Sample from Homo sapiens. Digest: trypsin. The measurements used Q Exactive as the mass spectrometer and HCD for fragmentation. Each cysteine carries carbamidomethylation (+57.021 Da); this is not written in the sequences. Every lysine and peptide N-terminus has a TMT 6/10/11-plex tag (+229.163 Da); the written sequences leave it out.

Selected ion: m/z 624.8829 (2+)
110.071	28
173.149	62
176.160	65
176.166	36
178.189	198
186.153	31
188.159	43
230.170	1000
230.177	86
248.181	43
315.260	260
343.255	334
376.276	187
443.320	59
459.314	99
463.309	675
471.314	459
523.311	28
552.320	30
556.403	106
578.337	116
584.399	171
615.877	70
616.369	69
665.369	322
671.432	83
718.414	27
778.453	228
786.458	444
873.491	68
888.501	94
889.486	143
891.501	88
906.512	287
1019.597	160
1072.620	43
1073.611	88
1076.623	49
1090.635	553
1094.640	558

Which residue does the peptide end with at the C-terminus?
Lysine, K.

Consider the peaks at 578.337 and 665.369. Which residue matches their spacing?
It works out to 87.032, which fits serine (S) (residue mass 87.032).

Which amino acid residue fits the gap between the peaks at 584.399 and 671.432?
The interval measures 87.033 and matches serine (S), residue mass 87.032.

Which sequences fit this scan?
IQLSDSK
ID confidence: 99%

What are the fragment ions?
376.276 y(1)
463.309 y(2)
578.337 y(3)
665.369 y(4)
778.453 y(5)
906.512 y(6)
343.255 b(1)
471.314 b(2)
584.399 b(3)
671.432 b(4)
786.458 b(5)
873.491 b(6)
888.501 y(6)-H2O
889.486 y(6)-NH3
315.260 a(1)
443.320 a(2)
556.403 a(3)
615.877 parent-H2O²⁺
616.369 parent-NH3²⁺
230.170 intact tag

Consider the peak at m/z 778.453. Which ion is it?
The m/z 778.453 peak is y(5), meaning the last 5 residues (LSDSK), charge 1+.

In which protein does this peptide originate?
Myosin-11 (MYH11, P35749), residues 1371 to 1377.

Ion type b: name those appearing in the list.
b1, b2, b3, b4, b5 and b6.